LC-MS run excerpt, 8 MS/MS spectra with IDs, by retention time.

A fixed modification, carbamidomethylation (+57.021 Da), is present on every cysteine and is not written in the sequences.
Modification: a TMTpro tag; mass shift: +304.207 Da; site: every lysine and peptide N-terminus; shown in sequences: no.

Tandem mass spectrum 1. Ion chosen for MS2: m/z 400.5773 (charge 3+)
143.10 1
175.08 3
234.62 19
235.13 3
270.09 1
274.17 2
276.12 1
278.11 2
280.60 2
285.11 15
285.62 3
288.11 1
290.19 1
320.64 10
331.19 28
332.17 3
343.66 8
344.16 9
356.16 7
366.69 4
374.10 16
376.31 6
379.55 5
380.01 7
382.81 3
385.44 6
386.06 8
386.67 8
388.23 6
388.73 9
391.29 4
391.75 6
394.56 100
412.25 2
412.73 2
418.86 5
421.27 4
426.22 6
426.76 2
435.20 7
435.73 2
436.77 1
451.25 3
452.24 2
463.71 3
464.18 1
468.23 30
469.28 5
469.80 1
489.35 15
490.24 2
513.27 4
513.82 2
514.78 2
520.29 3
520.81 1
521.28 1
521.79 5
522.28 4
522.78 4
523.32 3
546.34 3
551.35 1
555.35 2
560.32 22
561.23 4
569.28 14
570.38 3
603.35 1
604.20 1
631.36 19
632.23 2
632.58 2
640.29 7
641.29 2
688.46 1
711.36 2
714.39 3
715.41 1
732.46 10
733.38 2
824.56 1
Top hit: ALAATHGVR
Certainty: 0.99
Mods: only the fixed ones
Monoisotopic mass: 1198.7107 Da
Matched intensity: 66%
Cleavages seen: 8 of 8
Interpreted peaks:
| m/z | ion |
|---|---|
| 175.08 | y1 |
| 234.62 | y4++ |
| 285.11 | y5++ |
| 320.64 | y6++ |
| 331.19 | y3 |
| 356.16 | y7++ |
| 366.69 | b5++ |
| 376.31 | b1 |
| 394.56 | parent-H2O+++ |
| 435.20 | b6++ |
| 463.71 | b7++ |
| 468.23 | y4 |
| 469.28 | y4 13C |
| 489.35 | b2 |
| 490.24 | b2 13C |
| 513.27 | b8++ |
| 560.32 | b3 |
| 561.23 | b3 13C |
| 569.28 | y5 |
| 570.38 | y5 13C |
| 631.36 | b4 |
| 632.23 | b4 13C |
| 640.29 | y6 |
| 641.29 | y6 13C |
| 711.36 | y7 |
| 714.39 | b5-H2O |
| 715.41 | b5-H2O 13C |
| 732.46 | b5 |
| 733.38 | b5 13C |

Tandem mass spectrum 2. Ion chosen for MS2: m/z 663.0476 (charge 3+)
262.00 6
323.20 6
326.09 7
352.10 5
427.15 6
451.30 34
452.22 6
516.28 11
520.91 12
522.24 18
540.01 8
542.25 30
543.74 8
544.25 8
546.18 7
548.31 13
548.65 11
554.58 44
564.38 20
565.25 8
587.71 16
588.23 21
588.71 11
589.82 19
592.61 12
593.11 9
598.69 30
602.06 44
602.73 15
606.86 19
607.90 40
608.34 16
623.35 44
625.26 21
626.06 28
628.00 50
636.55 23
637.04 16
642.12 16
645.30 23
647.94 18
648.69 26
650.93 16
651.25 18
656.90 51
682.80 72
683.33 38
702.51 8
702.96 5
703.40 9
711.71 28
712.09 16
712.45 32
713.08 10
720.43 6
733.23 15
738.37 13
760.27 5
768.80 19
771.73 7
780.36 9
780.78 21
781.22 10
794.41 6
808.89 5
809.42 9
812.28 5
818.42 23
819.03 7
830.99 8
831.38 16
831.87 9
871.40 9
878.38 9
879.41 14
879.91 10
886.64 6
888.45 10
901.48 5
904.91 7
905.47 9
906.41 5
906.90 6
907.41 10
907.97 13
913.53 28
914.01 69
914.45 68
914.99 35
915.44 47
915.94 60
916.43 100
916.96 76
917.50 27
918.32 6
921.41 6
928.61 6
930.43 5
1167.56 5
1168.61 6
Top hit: RLQWPTYDTAK
Certainty: 0.99
Mods: only the fixed ones
Monoisotopic mass: 1986.1184 Da
Matched intensity: 14%
Cleavages seen: 7 of 10
Interpreted peaks:
| m/z | ion |
|---|---|
| 451.30 | y1 |
| 452.22 | y1 13C |
| 522.24 | y2 |
| 543.74 | b6++ |
| 623.35 | y3 |
| 625.26 | b7++ |
| 682.80 | b8++ |
| 702.51 | b3 |
| 720.43 | y4-H2O |
| 738.37 | y4 |
| 768.80 | b10++ |
| 888.45 | b4 |
| 901.48 | y5 |

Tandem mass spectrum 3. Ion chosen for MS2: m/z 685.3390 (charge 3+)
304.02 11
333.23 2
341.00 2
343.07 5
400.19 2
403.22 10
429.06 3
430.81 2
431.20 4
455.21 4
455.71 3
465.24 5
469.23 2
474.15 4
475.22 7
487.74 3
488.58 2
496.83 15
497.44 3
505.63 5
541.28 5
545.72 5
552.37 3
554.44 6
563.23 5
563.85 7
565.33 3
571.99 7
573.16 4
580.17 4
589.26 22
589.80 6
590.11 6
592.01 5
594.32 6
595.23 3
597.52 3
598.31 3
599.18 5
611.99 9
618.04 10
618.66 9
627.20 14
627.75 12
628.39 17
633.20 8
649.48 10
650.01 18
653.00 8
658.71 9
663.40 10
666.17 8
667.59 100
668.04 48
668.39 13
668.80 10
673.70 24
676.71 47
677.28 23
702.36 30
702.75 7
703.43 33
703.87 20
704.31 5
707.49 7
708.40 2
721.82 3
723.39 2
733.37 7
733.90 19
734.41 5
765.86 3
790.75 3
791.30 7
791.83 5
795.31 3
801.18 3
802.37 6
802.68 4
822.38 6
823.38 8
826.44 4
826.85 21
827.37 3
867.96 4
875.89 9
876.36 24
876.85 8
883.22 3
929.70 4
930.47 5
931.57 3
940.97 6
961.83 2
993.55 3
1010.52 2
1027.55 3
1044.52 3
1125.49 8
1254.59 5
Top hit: CELDSTDQVLDAVER
Certainty: 0.90
Mods: only the fixed ones
Monoisotopic mass: 2052.9958 Da
Matched intensity: 35%
Cleavages seen: 11 of 14
Interpreted peaks:
| m/z | ion |
|---|---|
| 304.02 | y2 |
| 403.22 | y3 |
| 474.15 | y4 |
| 589.26 | y5 |
| 594.32 | b2 |
| 595.23 | b2 13C |
| 627.20 | b8++ |
| 667.59 | b9-H2O++ |
| 676.71 | b9++ |
| 702.36 | y6 |
| 707.49 | b3 |
| 708.40 | b3 13C |
| 822.38 | b4 |
| 826.85 | b12++ |
| 876.36 | b13++ |
| 1010.52 | b6 |
| 1044.52 | y9 |
| 1125.49 | b7 |

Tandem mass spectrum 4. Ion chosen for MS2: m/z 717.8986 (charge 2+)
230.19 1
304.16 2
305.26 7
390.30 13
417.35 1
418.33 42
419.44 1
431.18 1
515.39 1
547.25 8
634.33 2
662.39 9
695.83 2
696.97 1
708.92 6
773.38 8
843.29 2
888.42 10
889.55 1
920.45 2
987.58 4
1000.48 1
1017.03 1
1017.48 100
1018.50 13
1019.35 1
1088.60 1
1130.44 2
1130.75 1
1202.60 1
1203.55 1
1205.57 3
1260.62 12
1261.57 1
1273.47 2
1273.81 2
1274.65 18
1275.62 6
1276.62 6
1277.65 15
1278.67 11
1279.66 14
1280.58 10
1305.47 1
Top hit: LPFPEVTGDR
Certainty: 0.99
Mods: only the fixed ones
Monoisotopic mass: 1433.7839 Da
Matched intensity: 66%
Cleavages seen: 6 of 9
Interpreted peaks:
| m/z | ion |
|---|---|
| 390.30 | a1 |
| 418.33 | b1 |
| 419.44 | b1 13C |
| 547.25 | y5 |
| 662.39 | b3 |
| 708.92 | parent-H2O++ |
| 773.38 | y7 |
| 888.42 | b5 |
| 889.55 | b5 13C |
| 987.58 | b6 |
| 1017.48 | y9 |
| 1018.50 | y9 13C |
| 1088.60 | b7 |
| 1260.62 | b9 |
| 1261.57 | b9 13C |

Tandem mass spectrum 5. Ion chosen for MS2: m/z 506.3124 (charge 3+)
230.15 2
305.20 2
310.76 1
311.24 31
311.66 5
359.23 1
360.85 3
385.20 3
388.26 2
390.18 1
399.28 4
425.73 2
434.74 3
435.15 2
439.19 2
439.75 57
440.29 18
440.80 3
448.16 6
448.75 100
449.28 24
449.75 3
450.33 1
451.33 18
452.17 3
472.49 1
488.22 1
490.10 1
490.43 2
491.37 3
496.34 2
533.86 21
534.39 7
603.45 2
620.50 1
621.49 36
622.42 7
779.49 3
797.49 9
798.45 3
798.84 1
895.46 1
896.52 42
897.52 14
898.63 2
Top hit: IYDTVLGK
Certainty: 0.90
Mods: only the fixed ones
Monoisotopic mass: 1515.9158 Da
Matched intensity: 77%
Cleavages seen: 3 of 7
Interpreted peaks:
| m/z | ion |
|---|---|
| 311.24 | y3++ |
| 360.85 | y4++ |
| 399.28 | b4++ |
| 439.75 | b5-H2O++ |
| 448.75 | b5++ |
| 451.33 | y1 |
| 452.17 | y1 13C |
| 491.37 | y2-NH3 |
| 533.86 | b7++ |
| 621.49 | y3 |
| 622.42 | y3 13C |
| 779.49 | b4-H2O |
| 797.49 | b4 |
| 798.45 | b4 13C |
| 896.52 | b5 |
| 897.52 | b5 13C |

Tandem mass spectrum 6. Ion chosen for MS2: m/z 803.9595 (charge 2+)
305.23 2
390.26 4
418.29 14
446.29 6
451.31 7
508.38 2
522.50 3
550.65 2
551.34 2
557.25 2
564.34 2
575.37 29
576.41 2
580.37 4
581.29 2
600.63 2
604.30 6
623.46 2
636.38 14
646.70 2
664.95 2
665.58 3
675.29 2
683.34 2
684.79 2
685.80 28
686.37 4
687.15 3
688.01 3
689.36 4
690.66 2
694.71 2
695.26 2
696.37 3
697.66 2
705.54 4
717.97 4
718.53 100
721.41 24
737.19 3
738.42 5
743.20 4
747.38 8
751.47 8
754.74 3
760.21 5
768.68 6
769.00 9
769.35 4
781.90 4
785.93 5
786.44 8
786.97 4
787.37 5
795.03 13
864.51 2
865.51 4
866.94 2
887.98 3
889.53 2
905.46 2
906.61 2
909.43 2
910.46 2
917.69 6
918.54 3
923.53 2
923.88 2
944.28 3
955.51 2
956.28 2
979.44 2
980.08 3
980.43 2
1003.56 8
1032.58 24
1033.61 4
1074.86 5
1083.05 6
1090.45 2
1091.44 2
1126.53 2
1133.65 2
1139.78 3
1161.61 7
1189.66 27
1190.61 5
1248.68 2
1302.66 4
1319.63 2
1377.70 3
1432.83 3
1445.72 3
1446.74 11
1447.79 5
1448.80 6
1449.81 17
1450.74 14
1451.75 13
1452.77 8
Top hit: LWTVLDESALR
Certainty: 0.99
Mods: only the fixed ones
Monoisotopic mass: 1605.9051 Da
Matched intensity: 28%
Cleavages seen: 8 of 10
Interpreted peaks:
| m/z | ion |
|---|---|
| 390.26 | a1 |
| 418.29 | b1 |
| 446.29 | y4 |
| 557.25 | y5-H2O |
| 575.37 | y5 |
| 604.30 | b2 |
| 705.54 | b3 |
| 786.44 | y7-NH3 or b4-H2O |
| 795.03 | parent-H2O++ |
| 917.69 | b5 |
| 918.54 | b5 13C |
| 1003.56 | y9 |
| 1032.58 | b6 |
| 1033.61 | b6 13C |
| 1161.61 | b7 |
| 1189.66 | y10 |
| 1190.61 | y10 13C |
| 1248.68 | b8 |
| 1432.83 | b10 |

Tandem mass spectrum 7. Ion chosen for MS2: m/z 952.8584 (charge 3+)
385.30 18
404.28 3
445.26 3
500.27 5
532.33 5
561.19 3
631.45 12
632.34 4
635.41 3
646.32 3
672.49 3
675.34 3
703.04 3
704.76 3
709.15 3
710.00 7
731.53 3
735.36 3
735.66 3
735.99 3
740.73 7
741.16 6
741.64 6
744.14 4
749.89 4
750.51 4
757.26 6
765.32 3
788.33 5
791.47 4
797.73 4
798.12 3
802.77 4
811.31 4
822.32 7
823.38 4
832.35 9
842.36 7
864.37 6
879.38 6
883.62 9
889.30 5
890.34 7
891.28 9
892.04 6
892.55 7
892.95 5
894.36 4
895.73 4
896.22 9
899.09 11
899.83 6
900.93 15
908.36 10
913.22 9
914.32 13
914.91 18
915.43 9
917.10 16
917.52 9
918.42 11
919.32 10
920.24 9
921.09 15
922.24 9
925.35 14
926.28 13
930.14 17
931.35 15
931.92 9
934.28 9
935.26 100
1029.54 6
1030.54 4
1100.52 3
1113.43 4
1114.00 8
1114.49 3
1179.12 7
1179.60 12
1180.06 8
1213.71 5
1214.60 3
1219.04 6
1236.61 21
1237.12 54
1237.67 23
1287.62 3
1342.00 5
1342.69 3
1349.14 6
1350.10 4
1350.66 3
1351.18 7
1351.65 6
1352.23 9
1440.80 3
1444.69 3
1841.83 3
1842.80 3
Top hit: VQVPWDALPELPPLERPDDPLR
Certainty: 0.90
Mods: only the fixed ones
Monoisotopic mass: 2855.5506 Da
Matched intensity: 19%
Cleavages seen: 9 of 21
Interpreted peaks:
| m/z | ion |
|---|---|
| 385.30 | y3 |
| 404.28 | b1 |
| 500.27 | y4 |
| 532.33 | b2 |
| 631.45 | b3 |
| 632.34 | b3 13C |
| 914.91 | y16++ |
| 1029.54 | b6 |
| 1030.54 | b6 13C |
| 1100.52 | b7 |
| 1179.60 | b18++ |
| 1213.71 | b8 |
| 1214.60 | b8 13C |
| 1237.12 | b19++ |
| 1342.00 | b21++ |

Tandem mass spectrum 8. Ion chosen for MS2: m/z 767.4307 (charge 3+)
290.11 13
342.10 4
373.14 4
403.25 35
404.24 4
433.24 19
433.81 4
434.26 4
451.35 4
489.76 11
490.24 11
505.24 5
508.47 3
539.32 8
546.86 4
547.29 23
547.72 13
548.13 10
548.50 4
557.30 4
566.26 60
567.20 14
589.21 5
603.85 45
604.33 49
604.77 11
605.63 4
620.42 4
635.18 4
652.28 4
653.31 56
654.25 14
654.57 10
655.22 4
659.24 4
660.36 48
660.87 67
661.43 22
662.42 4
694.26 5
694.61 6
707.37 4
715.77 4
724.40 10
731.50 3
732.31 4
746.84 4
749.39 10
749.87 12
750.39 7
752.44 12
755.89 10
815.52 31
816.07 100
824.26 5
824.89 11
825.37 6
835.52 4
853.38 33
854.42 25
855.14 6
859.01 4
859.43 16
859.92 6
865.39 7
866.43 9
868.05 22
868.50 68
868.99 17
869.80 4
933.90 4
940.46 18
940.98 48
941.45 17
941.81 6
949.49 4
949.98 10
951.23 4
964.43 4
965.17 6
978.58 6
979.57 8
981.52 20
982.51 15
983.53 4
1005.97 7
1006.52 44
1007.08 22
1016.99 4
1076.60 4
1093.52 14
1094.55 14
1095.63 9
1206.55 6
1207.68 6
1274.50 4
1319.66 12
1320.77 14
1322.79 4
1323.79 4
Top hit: NGIYIIDLLQSLSYIDR
Certainty: 0.99
Mods: only the fixed ones
Monoisotopic mass: 2299.2748 Da
Matched intensity: 48%
Cleavages seen: 11 of 16
Interpreted peaks:
| m/z | ion |
|---|---|
| 290.11 | y2 |
| 403.25 | y3 |
| 404.24 | y3 13C |
| 433.24 | b5++ |
| 489.76 | b6++ |
| 547.72 | y9++ |
| 566.26 | y4 |
| 567.20 | y4 13C |
| 603.85 | b8++ |
| 653.31 | y5 |
| 654.25 | y5 13C |
| 660.87 | b9++ |
| 724.40 | b10++ or a4 |
| 749.39 | y6-NH3 |
| 752.44 | b4 |
| 815.52 | b12-H2O++ |
| 824.89 | b12++ |
| 853.38 | y7 |
| 859.01 | b13-H2O++ |
| 868.50 | b13++ |
| 949.98 | b14++ |
| 964.43 | y8-NH3 |
| 978.58 | b6 |
| 981.52 | y8 |
| 982.51 | y8 13C |
| 1006.52 | b15++ |
| 1093.52 | b7 |
| 1094.55 | y9 |
| 1095.63 | y9 13C |
| 1207.68 | y10 |
| 1319.66 | b9 |
| 1322.79 | y11 |

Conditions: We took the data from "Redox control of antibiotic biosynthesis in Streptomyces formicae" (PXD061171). The sample was prepared from Streptomyces formicae. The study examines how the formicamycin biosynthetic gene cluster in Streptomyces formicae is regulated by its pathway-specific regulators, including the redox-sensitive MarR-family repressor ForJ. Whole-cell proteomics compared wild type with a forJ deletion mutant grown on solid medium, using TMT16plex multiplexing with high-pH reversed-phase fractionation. Experimental condition: material: whole-cell biomass; medium: SFM agar; time: 5 days growth. Digestion was done with trypsin. For these measurements the instrument was Orbitrap Eclipse and fragmentation was done by CID. Fragment tolerance: 0.5 m/z.